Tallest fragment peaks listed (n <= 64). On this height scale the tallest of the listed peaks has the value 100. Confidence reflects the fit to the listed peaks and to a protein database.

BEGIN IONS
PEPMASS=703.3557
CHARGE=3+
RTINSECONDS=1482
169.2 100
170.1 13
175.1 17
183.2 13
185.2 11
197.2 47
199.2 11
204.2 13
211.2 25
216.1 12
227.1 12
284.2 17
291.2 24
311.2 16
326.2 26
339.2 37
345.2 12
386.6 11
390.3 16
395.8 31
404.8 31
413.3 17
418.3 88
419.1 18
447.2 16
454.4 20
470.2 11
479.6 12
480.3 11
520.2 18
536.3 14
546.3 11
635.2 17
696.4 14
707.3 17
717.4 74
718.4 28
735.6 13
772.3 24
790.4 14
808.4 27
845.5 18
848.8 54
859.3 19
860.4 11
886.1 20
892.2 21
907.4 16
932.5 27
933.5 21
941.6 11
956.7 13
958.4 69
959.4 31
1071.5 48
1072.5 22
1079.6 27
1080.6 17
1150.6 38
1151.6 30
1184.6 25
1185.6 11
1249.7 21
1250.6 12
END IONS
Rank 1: PVESPEGYVAFSKPTEVSGK (prob. 0.99)
Monoisotopic mass: 2107.0474 Da
Precursor mass error: -1.0 ppm
Share of listed intensity explained: 51%
Bond coverage: 13 of 19
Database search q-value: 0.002
Species: Mus musculus
Observed mass: 2107.045 Da
Residues whose order the peaks leave open: P1-V2, P5-E6, G7-Y8, P14-E16, G19-K20
Interpreted peaks: a2 (169.2), b2 (197.2), y2 (204.2), y3 (291.2), b3 (326.2), y4 (390.3), b4 (413.3), b7 or b13++ (696.4), y7 (717.4), y7 M+1 (718.4), y14++ (735.6), y8 (845.5), y16++ (848.8), b8 (859.3), b8 M+1 (860.4), y17++ (892.2), y9 (932.5), y18++ (956.7), b9 (958.4), b9 M+1 (959.4), y10 (1079.6), y10 M+1 (1080.6), y11 (1150.6), y11 M+1 (1151.6), y12 (1249.7), y12 M+1 (1250.6)

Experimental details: Origin (species): Mus musculus. Cell surface proteins biotinylated with Sulfo-NHS-SS-biotin and enriched, then digested; about 1 µg loaded on Evotips and separated on an Evosep One (15 cm column, 44 min) coupled to an Orbitrap Fusion Lumos, positive mode, with ion trap CID MS2. The sample: material: pancreatic cancer cells; genotype: wild type (parental); extract: cell surface biotinylation enrichment. The enzyme used for digestion was trypsin. Fragmentation: HCD; instrument: Orbitrap Fusion Lumos. The fragment scans are low resolution (about ±0.5 m/z).